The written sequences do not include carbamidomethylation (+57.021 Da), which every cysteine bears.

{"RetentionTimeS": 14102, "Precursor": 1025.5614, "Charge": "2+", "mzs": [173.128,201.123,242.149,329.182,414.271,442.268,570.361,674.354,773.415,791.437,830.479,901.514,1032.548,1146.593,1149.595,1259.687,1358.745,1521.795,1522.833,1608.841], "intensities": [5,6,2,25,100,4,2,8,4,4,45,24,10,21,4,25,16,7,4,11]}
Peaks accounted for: 414.271 (y4); 570.361 (y6 +GV); 830.479 (y8 +PY); 901.514 (y9 +A); 1032.548 (y10 +M); 1146.593 (y11 +N); 1259.687 (y12 +L); 1358.745 (y13 +V); 1521.795 (y14 +Y); 1608.841 (y15 +S); 201.123 (b2 +SL); 329.182 (b3 +Q); 442.268 (b4 +L); 791.437 (b7 +SYV); 1149.595 (b10 +LNM); 674.354 (b6-H2O); 773.415 (b7-H2O); 173.128 (a2); 242.149 (internal-LQ)
Sequence: SLQLSYVLNMAPYGVPGLK (low); SLQISYVLNMAPYGVPGLK (low)
Precursor neutral mass: 2049.108 Da

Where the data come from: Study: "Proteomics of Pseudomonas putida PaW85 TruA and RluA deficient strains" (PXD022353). The sample material stems from Pseudomonas putida KT2440. Sample details: strain: PaW85 (KT2440 isogenic); material: whole cells; genotype: truA deletion; medium: M9 glucose + casamino acids; time: mid-log phase. The proteins had been digested by trypsin. Recorded on LTQ Orbitrap XL.